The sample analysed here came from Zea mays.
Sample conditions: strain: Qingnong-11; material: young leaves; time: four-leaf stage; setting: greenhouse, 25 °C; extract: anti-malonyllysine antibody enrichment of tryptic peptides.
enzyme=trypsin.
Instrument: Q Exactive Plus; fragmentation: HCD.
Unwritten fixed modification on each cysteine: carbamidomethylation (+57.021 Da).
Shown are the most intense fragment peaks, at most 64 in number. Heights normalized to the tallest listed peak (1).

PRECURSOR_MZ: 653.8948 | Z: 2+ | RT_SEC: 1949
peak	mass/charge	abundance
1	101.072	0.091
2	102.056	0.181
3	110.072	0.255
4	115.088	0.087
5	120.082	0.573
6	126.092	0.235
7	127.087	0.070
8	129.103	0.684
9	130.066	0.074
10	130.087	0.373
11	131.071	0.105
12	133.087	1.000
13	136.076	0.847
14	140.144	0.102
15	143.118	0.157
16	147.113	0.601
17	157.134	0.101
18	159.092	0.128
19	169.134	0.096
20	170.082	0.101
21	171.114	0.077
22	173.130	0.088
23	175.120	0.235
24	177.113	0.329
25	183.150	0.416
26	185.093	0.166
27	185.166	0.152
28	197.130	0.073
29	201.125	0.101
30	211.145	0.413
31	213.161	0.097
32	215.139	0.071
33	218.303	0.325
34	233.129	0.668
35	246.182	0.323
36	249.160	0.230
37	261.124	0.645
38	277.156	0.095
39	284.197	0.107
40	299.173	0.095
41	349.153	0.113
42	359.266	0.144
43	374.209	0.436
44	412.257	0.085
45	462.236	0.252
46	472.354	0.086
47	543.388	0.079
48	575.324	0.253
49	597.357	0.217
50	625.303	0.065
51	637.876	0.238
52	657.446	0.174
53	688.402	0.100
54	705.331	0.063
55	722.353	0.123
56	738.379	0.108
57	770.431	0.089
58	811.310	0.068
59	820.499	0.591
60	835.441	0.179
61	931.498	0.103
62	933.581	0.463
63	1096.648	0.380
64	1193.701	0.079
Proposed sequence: LPYIYNALIVK, confident
Modified residues: none
Chemical formula: C65H103N13O15
Theoretical neutral mass: 1305.7697 Da
Explained intensity: 47%
Observed mass: 1305.775 Da
Peak assignments:
y1-18: 129.10
y1-17: 130.09
immonium Y: 136.08
y1: 147.11
a2: 183.15
b2: 211.15
y2: 246.18
int(NAL): 299.17
int(YNA): 349.15
y3: 359.27
b3: 374.21
int(NALI): 412.26
int(IYNA): 462.24
y4: 472.35
y5: 543.39
y10^2: 597.36
int(PYIYNA): 722.35
y7: 820.50
b7: 835.44
b8-17: 931.50
y8: 933.58
y9: 1096.65
y10: 1193.70